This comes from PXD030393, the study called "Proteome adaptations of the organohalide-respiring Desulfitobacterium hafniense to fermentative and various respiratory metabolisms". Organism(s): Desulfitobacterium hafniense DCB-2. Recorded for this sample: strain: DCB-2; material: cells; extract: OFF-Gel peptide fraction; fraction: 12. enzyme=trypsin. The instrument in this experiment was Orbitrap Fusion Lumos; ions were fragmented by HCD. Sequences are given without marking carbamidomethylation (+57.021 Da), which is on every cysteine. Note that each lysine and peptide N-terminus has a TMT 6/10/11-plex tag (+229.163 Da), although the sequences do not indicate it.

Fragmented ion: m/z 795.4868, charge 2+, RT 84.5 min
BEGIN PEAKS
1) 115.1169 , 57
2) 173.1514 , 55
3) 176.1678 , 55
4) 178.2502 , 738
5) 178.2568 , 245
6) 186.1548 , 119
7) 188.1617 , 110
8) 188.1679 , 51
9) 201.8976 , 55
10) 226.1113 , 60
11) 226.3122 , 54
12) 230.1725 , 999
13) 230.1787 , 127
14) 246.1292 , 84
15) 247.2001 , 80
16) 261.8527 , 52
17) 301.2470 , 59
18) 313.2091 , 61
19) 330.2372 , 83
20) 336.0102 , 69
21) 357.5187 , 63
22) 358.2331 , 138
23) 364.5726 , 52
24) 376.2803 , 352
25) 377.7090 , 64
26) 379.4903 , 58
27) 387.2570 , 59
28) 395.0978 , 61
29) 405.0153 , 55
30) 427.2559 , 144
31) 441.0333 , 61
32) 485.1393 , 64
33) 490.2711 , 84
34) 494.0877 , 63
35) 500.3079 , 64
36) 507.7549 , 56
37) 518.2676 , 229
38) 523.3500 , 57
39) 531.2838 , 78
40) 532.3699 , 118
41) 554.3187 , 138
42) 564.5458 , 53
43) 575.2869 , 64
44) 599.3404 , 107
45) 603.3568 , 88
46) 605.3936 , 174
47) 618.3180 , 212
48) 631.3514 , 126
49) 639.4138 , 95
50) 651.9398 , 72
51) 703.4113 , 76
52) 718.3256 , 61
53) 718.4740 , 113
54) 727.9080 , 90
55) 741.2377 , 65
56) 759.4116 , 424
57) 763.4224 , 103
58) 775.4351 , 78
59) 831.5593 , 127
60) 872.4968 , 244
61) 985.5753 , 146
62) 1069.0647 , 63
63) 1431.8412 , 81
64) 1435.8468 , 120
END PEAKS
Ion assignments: 230.17 whole tag, 759.41 b4, 376.28 y1, 872.50 b5, 518.27 b2, 605.39 y3, 985.58 b6, 358.23 b1, 831.56 y5, 631.35 b3, 718.47 y4, 603.36 a3, 490.27 a2, 330.24 a1
Proposed sequence: QCIQILTQK
Certainty: 0.99
Other candidates: nothing close
PTMs: only the fixed ones | Molecular formula: C64[13C]8H126N16[15N]2O19S | Calculated monoisotopic mass: 1588.9376 Da | Mass error: +13.5 ppm | Share of listed intensity explained: 41% | Source protein: Phosphoribosylformylglycinamidine synthase (Dhaf_1471, B8FNZ8) | Measured neutral mass: 1588.959 Da